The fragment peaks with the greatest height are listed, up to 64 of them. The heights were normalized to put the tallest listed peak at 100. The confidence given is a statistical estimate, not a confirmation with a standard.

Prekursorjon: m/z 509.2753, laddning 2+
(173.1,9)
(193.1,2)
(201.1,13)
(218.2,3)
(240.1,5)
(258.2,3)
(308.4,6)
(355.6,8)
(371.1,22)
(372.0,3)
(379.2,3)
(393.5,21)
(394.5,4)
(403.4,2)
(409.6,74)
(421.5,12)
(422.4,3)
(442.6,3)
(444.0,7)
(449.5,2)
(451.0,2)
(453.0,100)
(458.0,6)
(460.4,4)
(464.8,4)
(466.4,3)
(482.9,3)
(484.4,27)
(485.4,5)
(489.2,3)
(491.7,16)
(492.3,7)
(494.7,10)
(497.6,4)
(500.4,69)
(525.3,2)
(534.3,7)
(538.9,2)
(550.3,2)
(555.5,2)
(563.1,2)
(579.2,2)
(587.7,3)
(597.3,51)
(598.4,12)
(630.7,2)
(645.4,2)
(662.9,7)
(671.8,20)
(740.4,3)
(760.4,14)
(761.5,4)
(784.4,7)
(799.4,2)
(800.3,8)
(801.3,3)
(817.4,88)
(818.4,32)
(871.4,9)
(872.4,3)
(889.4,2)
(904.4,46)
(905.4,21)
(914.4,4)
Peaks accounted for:
y2 +AK	218.2
y4 +EH	484.4
y5 +I	597.3
y6 +Y	760.4
y7 +G	817.4
y7++	409.6
y8 +S	904.4
y8++	453.0
b2 +IS	201.1
b3 +G	258.2
b5 +YI	534.3
b8 +EHA	871.4
y7-H2O	799.4
b3-H2O	240.1
a2	173.1
p-H2O++	500.4
y4 isotope	485.4
y5 isotope	598.4
y6 isotope	761.5
y7 isotope	818.4
b8 isotope	872.4
y8 isotope	905.4
Peptide: ISGYIEHAK
Posterior probability: 90%
Alternative assignments: none
Mods: none | Molecular formula: C46H72N12O14 | Calculated mass: 1016.5291 Da | Matched intensity: 72% | Protein match: Multifunctional fusion protein (BEMITA_LOCUS764, A0A7S5HGP2) | Species: Bemisia tabaci | Observed mass: 1016.536 Da | Order not fixed by the main ion series: E6-H7

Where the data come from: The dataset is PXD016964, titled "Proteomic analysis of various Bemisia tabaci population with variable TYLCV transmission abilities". Species of origin: Bemisia tabaci. Sample conditions: material: whole adult insects; medium: cotton seedlings. Digested with trypsin. Acquisition instrument: LTQ Orbitrap Velos. MS2 resolution: low (0.5 m/z tolerance).